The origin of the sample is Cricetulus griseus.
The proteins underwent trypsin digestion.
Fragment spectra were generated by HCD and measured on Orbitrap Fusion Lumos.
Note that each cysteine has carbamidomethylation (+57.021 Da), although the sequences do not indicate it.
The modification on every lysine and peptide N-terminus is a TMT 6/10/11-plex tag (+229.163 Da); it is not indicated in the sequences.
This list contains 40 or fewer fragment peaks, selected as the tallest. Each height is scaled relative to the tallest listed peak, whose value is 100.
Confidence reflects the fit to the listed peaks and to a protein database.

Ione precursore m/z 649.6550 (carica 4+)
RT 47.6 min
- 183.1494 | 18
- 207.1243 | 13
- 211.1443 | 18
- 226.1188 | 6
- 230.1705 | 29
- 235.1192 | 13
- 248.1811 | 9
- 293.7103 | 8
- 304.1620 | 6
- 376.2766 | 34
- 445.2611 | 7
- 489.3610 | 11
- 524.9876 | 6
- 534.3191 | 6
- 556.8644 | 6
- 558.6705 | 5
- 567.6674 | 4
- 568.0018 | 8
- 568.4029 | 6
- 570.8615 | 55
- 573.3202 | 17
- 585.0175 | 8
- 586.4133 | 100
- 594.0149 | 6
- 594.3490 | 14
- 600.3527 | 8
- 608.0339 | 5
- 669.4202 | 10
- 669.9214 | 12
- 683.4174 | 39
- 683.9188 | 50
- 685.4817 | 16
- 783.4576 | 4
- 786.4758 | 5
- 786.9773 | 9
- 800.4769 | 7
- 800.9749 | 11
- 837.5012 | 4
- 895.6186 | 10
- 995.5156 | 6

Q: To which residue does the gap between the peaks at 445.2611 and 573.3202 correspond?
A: The distance between the peaks is 128.0591, which fits the residue mass of glutamine (Q), 128.0586.

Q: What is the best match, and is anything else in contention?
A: SQQPLKPQPHTPIVPIK
Probability: 0.99
Also possible: none close

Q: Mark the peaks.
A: 183.1494 = internal-PL-CO | 207.1243 = internal-PH-CO | 211.1443 = internal-PL | 226.1188 = internal-QP | 230.1705 = tag ion | 235.1192 = internal-PH | 293.7103 = y3++ | 376.2766 = y1+ | 445.2611 = b2+ | 489.3610 = y2+ | 567.6674 = b11+++ | 568.0018 = b11+++ 13C | 568.4029 = y3-H2O+ | 570.8615 = b6++ | 573.3202 = b3+ | 586.4133 = y3+ | 683.4174 = b8++ | 683.9188 = b8++ 13C | 685.4817 = y4+ | 783.4576 = b5+ | 800.4769 = b10++ | 800.9749 = b10++ 13C | 895.6186 = y6+

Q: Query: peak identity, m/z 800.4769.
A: Peak at m/z 800.4769, assigned b10++: the first 10 residues (SQQPLKPQPH), charge 2+.

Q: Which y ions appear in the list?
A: y1, y2, y3, y4 and y6.

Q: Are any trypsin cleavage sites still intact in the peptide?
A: There are none.